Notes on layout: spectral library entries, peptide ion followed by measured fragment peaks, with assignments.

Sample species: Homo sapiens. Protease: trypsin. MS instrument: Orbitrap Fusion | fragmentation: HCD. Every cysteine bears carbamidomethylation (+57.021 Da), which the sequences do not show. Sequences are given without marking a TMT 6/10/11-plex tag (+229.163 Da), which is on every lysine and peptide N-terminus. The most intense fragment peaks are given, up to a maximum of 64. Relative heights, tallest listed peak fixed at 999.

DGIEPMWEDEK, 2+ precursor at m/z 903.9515
159.091; 113 (Imm-W)
173.149; 93
175.118; 34
175.155; 45
186.152; 46
188.159; 72
201.105; 56 (int PM-CO)
226.281; 74
229.100; 66 (int PM)
230.169; 999 (tag ion)
248.180; 80
273.211; 121
313.245; 47
316.126; 27 (int WE)
330.269; 31
345.196; 462 (b1)
374.223; 94 (a2)
376.274; 418 (y1)
402.150; 27
402.217; 543 (b2)
415.178; 41 (int PMW)
487.306; 637 (a3)
505.316; 699 (y2)
514.312; 57
515.301; 614 (b3)
544.222; 40 (int EPMW)
600.353; 40
616.348; 309 (a4)
620.343; 301 (y3)
643.347; 29
644.343; 884 (b4)
659.246; 62 (int PMWED)
731.374; 43 (y4-H2O)
741.393; 134 (b5)
749.386; 230 (y4)
788.288; 30 (int PMWEDE)
844.443; 112 (a6)
872.435; 265 (b6)
894.952; 82 (precursor-H2O 2+)
895.440; 38 (precursor-NH3 2+)
935.463; 268 (y5)
1005.423; 41
1007.435; 48
1009.444; 83
1030.527; 92
1058.515; 82 (b7)
1066.500; 84 (y6)
1145.533; 46
1163.555; 776 (y7)
1187.554; 92 (b8)
1274.588; 80 (y8-H2O)
1292.596; 127 (y8)
1302.583; 246 (b9)
1431.630; 67 (b10)
1449.642; 50
1462.704; 114 (y10)
1577.734; 51
1578.717; 29
1631.757; 32
1632.762; 55
1634.756; 51
1648.776; 148
1651.776; 217
1652.767; 254
Confidence in the match: 99%

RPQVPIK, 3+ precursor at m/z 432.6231
120.081; 77
156.076; 52
157.060; 98
158.092; 48
171.077; 74
175.071; 74
175.118; 98
183.148; 110
203.065; 67
219.081; 59
222.157; 56
226.119; 87
226.257; 135
226.286; 129
230.170; 486 (tag ion)
248.180; 252
292.197; 102
293.710; 85 (y3 2+)
297.680; 92 (b3-NH3 2+)
298.096; 52
306.194; 76 (b3 2+)
316.105; 51
341.731; 519
344.249; 53
358.229; 58
359.211; 140
361.205; 53
369.244; 133
373.891; 54
376.274; 999 (y1)
386.268; 97 (b1)
404.254; 78 (b5 2+)
430.247; 192
446.799; 79
459.275; 73
469.802; 67
483.324; 122 (b2)
487.270; 924
489.358; 148 (y2)
490.324; 72
507.314; 353
533.855; 57
534.349; 47
558.340; 174
569.370; 152
569.871; 174
570.367; 188
571.370; 315
586.427; 395
587.414; 120
594.354; 220 (b3-NH3)
611.379; 61 (b3)
618.386; 82
622.344; 87
666.858; 77
682.452; 110
691.359; 48
693.423; 49 (b4-NH3)
705.404; 49
707.403; 59
708.416; 111
709.398; 124
788.398; 89
892.602; 71
Confidence in the match: 99%

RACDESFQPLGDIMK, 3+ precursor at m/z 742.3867
120.080; 528 (Imm-F)
159.092; 95
173.150; 68
176.160; 79
183.148; 350 (int PL-CO)
211.144; 121 (int PL)
226.256; 75
230.170; 999 (tag ion)
248.179; 114
286.141; 76 (int LGD)
330.694; 89
344.212; 70
358.226; 223
366.686; 444 (b4 2+)
376.275; 841 (y1)
383.191; 197 (int PLGD)
386.264; 85
429.305; 74
431.209; 145 (b5 2+)
447.312; 324
457.296; 208
458.282; 78
460.725; 134
465.716; 92 (b6-H2O 2+)
474.723; 358 (b6 2+)
500.349; 110
507.315; 603 (y2)
516.334; 65
529.319; 135
534.259; 386
544.327; 103
548.258; 316 (b7 2+)
556.367; 111
556.767; 403
594.381; 77
595.381; 114
598.288; 376
603.775; 82 (b8-NH3 2+)
612.287; 710 (b8 2+)
613.433; 111
620.397; 488 (y3)
629.384; 127
657.376; 226
660.813; 85 (b9 2+)
673.364; 104
684.468; 122
685.398; 268
715.342; 86 (b4-NH3)
732.365; 201 (b4)
735.427; 229 (y4)
792.448; 727 (y5)
803.373; 94 (b12 2+)
861.409; 118 (b5)
905.535; 230 (y6)
920.449; 64 (y14 2+)
931.418; 113 (b6-NH3)
948.443; 223 (b6)
1002.585; 495 (y7)
1067.511; 400 (a7)
1095.507; 312 (b7)
1112.536; 89
1113.573; 82
1195.567; 353 (a8)
1223.564; 305 (b8)
Confidence in the match: 99%